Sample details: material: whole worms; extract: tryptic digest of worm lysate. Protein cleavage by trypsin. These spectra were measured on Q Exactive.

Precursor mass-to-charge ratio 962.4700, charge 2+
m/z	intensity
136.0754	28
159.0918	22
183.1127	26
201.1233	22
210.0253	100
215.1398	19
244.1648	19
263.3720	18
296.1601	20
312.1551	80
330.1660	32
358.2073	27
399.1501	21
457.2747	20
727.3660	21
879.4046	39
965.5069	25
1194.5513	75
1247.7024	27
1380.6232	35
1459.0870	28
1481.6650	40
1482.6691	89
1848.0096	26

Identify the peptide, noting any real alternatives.
VTEITWDSLFC(+57.02)DVNPK (good, 90%)

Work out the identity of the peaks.
| m/z | ion |
|---|---|
| 159.09 | Imm-W |
| 183.11 | b2-H2O |
| 201.12 | b2 |
| 215.14 | internal IT |
| 244.16 | y2 |
| 312.16 | b3-H2O |
| 330.17 | b3 |
| 358.21 | y3 |
| 457.27 | y4 |
| 879.40 | y7 |
| 1194.55 | y10 |
| 1380.62 | y11 |
| 1481.67 | y12 |

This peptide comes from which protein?
Coronin-like protein cor-1 (cor-1, Q21624), residues 29 to 44.

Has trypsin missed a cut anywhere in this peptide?
No missed sites.